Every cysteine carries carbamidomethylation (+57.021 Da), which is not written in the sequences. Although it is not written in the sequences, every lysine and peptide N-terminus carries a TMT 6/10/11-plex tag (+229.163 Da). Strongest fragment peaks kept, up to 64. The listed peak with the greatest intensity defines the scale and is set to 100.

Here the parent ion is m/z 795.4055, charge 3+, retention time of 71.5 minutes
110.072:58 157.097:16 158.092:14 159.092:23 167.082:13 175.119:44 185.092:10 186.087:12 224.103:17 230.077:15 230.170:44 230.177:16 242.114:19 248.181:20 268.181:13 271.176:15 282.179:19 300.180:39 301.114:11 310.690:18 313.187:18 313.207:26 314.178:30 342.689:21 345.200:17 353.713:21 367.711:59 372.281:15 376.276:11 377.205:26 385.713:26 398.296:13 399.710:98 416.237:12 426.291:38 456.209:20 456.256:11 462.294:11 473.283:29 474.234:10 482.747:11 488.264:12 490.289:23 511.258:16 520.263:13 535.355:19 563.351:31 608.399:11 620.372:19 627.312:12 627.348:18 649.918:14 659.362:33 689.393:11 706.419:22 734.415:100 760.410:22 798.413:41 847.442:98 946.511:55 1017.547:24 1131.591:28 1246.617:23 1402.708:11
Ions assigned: 175.119 [y1 +R], 473.283 [y5], 659.362 [y6 +W], 760.410 [y7 +T], 847.442 [y8 +S], 946.511 [y9 +V], 1017.547 [y10 +A], 1131.591 [y11 +N], 1246.617 [y12 +D], 1402.708 [y14 +GV], 377.205 [b1 +M[Oxidation]], 490.289 [b2 +I], 627.348 [b3 +H], 314.178 [b3++], 342.689 [b4++ +G], 798.413 [b5 +N], 399.710 [b5++], 520.263 [b8++ +PSG], 627.312 [b10++ +VD], 158.092 [y1-NH3], 271.176 [y2-NH3], 456.256 [y5-NH3], 426.291 [b2-CH4SO], 563.351 [b3-CH4SO], 620.372 [b4-CH4SO], 734.415 [b5-CH4SO], 482.747 [b7-H2O++], 511.258 [b8-H2O++], 462.294 [a2], 157.097 [int(GV)], 167.082 [int(PS-H2O)], 185.092 [int(PS)], 186.087 [int(NA)], 224.103 [int(PSG-H2O)], 230.077 [int(DN)], 242.114 [int(PSG)], 301.114 [int(DNA)], 456.209 [int(PSGVD)], 474.234 [int(VSTW)], 110.072 [imm. H], 159.092 [imm. W], 230.170 [tag ion]
Best match: M[Oxidation]IHGNPSGVDNAVSTWGGALR, 99%
Formula: C99[13C]4H163N30[15N]O32S
Precursor error: +1.7 ppm
Explained intensity: 73%
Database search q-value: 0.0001
Protein's organism: Homo sapiens
Neutral mass: 2383.195 Da
Order not fixed by the main ion series: P6-S7, G17-L20

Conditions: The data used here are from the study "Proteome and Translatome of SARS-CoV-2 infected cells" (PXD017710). The biological material was derived from Homo sapiens. Experimental condition: run type: fraction series; material: cells; fraction: 8. For digestion, trypsin was used. Mass spectrometer: Q Exactive HF. Fragmentation method: HCD.